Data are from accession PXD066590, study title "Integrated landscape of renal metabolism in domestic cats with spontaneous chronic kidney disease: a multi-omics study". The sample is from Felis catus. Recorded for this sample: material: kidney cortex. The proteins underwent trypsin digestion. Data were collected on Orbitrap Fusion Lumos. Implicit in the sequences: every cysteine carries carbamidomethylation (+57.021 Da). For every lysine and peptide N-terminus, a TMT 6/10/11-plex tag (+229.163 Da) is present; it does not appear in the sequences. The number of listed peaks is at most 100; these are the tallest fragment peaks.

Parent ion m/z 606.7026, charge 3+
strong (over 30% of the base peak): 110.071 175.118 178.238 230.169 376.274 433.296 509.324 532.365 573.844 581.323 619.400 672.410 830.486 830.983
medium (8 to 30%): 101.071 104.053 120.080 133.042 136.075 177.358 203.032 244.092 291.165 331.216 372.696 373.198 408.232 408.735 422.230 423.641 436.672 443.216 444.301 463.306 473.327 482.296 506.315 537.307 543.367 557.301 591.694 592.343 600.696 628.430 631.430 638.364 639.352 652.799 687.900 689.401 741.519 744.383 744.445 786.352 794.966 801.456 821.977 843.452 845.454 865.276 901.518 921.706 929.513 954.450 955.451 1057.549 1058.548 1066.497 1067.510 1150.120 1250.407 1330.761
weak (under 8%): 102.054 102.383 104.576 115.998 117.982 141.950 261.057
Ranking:
* TIVEEQMILKR 99%
Modified residues: only the fixed ones | Formula: C75[13C]8H146N18[15N]2O22S | Calculated monoisotopic mass: 1817.0850 Da | Mass error: +0.5 ppm | Share of listed intensity explained: 28% | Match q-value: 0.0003 | Species: Felis catus | Precursor neutral mass: 1817.086 Da | Residues whose order the peaks leave open: M7-K10
Peak labels: [(175.118, "y(1)"), (509.324, "y(6)²⁺"), (573.844, "y(7)²⁺"), (638.364, "y(8)²⁺"), (687.900, "y(9)²⁺"), (744.445, "y(10)²⁺"), (331.216, "b(1)"), (444.301, "b(2)"), (543.367, "b(3)"), (672.410, "b(4)"), (801.456, "b(5)"), (929.513, "b(6)"), (628.430, "y(3)-NH3"), (741.519, "y(4)-NH3"), (901.518, "a(6)"), (600.696, "prec-H2O³⁺"), (101.071, "immonium Q"), (102.054, "immonium E"), (104.053, "immonium M"), (230.169, "whole tag")]